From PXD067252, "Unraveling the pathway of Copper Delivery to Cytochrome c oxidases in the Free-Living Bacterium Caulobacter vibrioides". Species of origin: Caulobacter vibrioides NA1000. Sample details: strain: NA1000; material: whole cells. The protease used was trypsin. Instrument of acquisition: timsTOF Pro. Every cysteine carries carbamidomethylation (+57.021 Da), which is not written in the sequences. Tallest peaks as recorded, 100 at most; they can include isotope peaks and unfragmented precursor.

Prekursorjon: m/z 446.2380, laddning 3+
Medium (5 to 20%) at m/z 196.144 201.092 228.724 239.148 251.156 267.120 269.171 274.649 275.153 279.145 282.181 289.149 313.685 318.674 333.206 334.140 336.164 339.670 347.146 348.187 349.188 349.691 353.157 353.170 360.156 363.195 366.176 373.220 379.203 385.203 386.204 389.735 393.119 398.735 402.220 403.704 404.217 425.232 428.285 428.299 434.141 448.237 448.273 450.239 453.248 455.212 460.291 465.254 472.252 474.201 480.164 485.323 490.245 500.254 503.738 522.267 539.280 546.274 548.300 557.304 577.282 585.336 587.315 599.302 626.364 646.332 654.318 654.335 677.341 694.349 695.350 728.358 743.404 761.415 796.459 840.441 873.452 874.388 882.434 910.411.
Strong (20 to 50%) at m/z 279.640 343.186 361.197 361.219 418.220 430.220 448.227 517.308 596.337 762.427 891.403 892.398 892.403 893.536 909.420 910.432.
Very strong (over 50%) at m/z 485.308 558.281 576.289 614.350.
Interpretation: QIHS(-18.01)QFEGPLAK
Match confidence: 75%
Lower-ranked matches: something else, 25%
Neutral mass: 1335.692 Da
Fragment annotation: b5-H2O++ at 279.64, PLA internal at 282.18, FEG internal at 334.14, b6-H2O++ at 353.17, b3-H2O at 361.20, b3 at 379.20, y4 at 428.29, b4-H2O at 430.22, b4 at 448.23, b8++ at 455.21, y5 at 485.31, b9++ at 503.74, y10-H2O++ at 539.28, b5-H2O at 558.28, b5 at 576.29, y6-H2O at 596.34, y6 at 614.35, y7-H2O at 743.40, y7 at 761.42, b8-H2O at 891.40, b8-H2O isotope at 892.40, b8-H2O isotope at 892.40, b8 at 909.42